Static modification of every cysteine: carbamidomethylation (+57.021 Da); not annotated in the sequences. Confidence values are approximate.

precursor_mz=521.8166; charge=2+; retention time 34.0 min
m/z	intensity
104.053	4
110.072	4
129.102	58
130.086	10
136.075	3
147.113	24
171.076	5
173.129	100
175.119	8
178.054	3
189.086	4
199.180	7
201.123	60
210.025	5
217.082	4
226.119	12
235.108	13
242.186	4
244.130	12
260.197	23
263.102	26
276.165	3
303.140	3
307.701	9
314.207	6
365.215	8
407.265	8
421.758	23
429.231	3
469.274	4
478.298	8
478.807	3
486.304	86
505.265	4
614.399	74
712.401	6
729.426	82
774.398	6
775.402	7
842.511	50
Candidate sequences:
#1 SLIDKPITR 99%
Mods: none; Theoretical neutral mass: 1041.6182 Da; Mass error: +0.4 ppm; Explained intensity: 69%; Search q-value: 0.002
Peak identities:
  173.13 a2
  175.12 y1
  201.12 b2
  244.13 int(DK)
  276.17 y2
  307.70 y5^2
  314.21 b3
  365.22 y6^2
  421.76 y7^2
  429.23 b4
  469.27 y4-NH3
  478.30 y8^2
  486.30 y4
  614.40 y5
  712.40 y6-NH3
  729.43 y6
  842.51 y7

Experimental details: Enzymatic digestion was performed using trypsin. The mass spectrometer used was Q Exactive, with HCD as the fragmentation method.